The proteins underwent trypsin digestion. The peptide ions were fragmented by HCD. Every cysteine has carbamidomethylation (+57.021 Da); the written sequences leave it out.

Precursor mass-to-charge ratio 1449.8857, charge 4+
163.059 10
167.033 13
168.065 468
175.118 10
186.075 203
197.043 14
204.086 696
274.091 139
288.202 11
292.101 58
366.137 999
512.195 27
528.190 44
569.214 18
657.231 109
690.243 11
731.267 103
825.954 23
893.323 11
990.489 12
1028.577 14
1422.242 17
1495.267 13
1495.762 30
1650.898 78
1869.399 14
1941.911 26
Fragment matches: no assignments
Rank 1: unknown